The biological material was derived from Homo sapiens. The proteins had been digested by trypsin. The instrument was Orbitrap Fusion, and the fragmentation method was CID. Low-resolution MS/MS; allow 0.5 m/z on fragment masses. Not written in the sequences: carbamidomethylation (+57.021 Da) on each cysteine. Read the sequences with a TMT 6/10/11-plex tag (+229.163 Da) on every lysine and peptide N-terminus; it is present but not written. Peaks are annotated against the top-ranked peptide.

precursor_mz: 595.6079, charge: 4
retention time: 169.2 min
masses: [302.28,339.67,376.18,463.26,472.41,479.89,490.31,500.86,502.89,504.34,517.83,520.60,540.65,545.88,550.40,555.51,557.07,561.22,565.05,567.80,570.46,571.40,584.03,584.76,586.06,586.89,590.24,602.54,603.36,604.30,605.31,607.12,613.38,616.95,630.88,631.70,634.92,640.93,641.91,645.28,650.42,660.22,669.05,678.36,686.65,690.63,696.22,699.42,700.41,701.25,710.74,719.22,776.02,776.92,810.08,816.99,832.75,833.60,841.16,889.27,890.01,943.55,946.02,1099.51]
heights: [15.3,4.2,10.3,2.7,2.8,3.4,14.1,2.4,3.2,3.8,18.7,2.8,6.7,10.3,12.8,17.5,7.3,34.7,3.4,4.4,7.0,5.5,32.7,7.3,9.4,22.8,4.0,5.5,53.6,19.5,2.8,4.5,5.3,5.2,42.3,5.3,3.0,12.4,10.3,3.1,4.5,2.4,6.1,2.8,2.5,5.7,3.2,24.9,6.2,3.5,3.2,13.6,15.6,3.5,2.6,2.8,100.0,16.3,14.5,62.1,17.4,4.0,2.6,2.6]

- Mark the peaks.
  376.18 = y1 +K, 490.31 = y2 +N, 603.36 = y3 +L, 302.28 = y3^2, 584.03 = y8^2, 640.93 = y9^2 +I, 690.63 = y10^2 +V, 719.22 = y11^2 +G, 841.16 = y13^2 +PF, 561.22 = y13^3, 570.46 = b3 +QLV, 699.42 = b4 +E, 943.55 = b6 +PF, 1099.51 = b8 +GV, 550.40 = b8^2, 650.42 = b10^2 +IS, 776.02 = b12^2 +NH, 832.75 = b13^2 +L, 889.27 = b14^2 +I, 604.30 = y3 iso1, 700.41 = b4 iso1

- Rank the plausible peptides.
  QLVEPFGVISNHLILNK
Estimated probability: 99%
Runners-up: none in contention

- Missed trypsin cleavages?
  Zero missed sites.